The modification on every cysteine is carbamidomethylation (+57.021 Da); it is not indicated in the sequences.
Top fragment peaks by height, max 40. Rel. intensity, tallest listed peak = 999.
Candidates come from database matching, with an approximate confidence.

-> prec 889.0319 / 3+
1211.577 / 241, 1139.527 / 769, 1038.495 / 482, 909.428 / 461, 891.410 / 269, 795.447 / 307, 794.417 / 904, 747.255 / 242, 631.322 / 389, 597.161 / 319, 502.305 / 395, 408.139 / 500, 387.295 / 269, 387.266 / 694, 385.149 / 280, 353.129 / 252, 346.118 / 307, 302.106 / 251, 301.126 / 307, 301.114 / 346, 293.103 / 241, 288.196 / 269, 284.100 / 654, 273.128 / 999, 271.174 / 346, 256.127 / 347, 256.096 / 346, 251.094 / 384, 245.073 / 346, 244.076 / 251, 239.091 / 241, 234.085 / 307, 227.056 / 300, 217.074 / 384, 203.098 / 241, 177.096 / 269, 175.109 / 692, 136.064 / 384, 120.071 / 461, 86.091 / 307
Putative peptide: NWDDTDENGFCTATEDYEDVIR
Chance of being right: 90%
Next best: none in contention
Calculated monoisotopic mass: 2664.0558 Da | Mass error: +6.8 ppm | Explained intensity: 37% | Cleavages seen: 7 of 21 | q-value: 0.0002
Marked peaks:
y2-NH3 271.174
b2-NH3 284.100
int ENG 301.114
b2 301.126
y3 387.266
int EDY 408.139
y4 502.305
b6 747.255
y6 794.417
y7-H2O 891.410
y7 909.428
y9 1139.527

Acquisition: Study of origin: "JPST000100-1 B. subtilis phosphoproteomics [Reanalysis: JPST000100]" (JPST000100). Derived from Bacillus subtilis. Sample conditions: extract: phosphopeptide enrichment. Protein cleavage by trypsin. Instrument used: TripleTOF 5600.